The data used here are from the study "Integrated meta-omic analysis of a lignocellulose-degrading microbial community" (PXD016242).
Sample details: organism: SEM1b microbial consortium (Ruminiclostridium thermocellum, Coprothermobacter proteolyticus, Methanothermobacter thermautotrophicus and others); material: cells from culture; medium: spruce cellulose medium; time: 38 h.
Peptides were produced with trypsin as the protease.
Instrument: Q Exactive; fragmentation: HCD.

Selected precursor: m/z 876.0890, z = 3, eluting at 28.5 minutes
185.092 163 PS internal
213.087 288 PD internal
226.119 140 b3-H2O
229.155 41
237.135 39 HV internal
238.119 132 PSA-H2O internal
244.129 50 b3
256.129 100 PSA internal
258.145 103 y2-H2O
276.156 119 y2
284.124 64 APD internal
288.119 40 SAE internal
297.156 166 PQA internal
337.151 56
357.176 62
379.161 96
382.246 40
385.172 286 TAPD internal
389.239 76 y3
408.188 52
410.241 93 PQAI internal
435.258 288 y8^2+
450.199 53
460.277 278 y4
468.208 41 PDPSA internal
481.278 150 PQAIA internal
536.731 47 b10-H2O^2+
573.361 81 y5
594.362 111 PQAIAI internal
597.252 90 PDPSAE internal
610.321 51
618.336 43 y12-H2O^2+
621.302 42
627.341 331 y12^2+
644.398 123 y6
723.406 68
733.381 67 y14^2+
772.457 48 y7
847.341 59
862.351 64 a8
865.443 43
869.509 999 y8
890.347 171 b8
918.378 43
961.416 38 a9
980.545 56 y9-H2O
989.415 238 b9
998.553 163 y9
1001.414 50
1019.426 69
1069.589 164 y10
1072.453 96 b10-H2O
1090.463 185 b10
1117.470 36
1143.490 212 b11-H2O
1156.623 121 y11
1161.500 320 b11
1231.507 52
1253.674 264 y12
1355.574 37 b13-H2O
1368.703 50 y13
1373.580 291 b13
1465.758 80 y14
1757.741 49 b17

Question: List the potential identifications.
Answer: AATC(cam)DAYHVTAPDPSAEPQAIAIEK (99%)

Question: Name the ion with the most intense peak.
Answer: Peak at m/z 869.509, assigned y8: the last 8 residues (PQAIAIEK), charge 1+.

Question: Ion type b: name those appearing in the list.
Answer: b3, b8, b9, b10, b11, b13 and b17.